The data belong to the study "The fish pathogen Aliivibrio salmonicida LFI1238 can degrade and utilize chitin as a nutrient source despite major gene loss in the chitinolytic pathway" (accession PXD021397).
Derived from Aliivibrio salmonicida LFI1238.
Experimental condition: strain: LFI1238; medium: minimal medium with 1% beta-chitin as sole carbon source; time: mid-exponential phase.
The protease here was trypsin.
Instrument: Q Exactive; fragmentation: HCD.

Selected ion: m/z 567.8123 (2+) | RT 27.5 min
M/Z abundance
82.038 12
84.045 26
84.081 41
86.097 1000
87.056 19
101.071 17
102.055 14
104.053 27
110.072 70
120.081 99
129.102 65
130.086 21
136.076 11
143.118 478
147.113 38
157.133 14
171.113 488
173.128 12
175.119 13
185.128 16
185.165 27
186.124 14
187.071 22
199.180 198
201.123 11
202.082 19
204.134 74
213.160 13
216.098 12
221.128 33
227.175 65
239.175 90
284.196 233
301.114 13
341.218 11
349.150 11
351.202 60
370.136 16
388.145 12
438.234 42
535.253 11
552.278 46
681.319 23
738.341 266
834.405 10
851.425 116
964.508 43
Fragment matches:
147.113 y1
204.134 y2
351.202 y3
438.234 y4
552.278 y5
681.319 y6
738.341 y7
851.425 y8
964.508 y9
171.113 b2
284.196 b3
129.102 y1-H2O
130.086 y1-NH3
186.124 y2-H2O
535.253 y5-NH3
834.405 y8-NH3
143.118 a2
185.165 int(VI-CO)
187.071 int(GE)
199.180 int(IL-CO)
202.082 int(NS)
213.160 int(VI)
227.175 int(IL)
301.114 int(GEN)
349.150 int(NSF)
388.145 int(GENS)
84.045 immonium E-H2O
84.081 immonium K-NH3
86.097 immonium L/I
87.056 immonium N
102.055 immonium E
120.081 immonium F
Peptide call: AVILGENSFGK
ID confidence: 99%
Alternative assignments: none found
Modifications: none
Error: +1.7 ppm
Share of listed intensity explained: 91%
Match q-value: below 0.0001
Protein match: Tail-specific protease (prc, B6ELC6)
Organism: Aliivibrio salmonicida